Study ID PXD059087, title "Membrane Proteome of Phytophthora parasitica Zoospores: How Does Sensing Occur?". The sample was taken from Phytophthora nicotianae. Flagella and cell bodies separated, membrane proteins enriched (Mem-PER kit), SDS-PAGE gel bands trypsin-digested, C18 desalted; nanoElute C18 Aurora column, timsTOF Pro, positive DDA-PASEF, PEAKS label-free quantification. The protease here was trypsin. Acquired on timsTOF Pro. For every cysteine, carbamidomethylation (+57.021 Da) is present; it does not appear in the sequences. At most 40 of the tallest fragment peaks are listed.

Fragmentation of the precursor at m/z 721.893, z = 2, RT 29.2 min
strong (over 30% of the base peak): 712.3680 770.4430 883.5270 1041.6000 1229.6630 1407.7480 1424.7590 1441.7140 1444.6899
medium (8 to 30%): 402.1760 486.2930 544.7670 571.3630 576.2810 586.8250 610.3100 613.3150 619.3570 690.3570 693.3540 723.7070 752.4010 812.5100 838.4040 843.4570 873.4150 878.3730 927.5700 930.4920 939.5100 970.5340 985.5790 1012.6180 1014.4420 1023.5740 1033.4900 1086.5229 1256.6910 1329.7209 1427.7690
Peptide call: NVGMGTLNAVEPLK
Assignment confidence: 99%
Mods: none
Share of listed intensity explained: 38%
Measured neutral mass: 1441.771 Da
Order not shown by the fragments: N1-V2, G5-T6, N8-V10, P12-K14
What each peak is:
  402.1760 b4
  486.2930 y4
  586.8250 y11 2+
  770.4430 y7
  883.5270 y8
  1023.5740 y10-H2O
  1041.6000 y10
  1086.5229 b11
  1229.6630 y12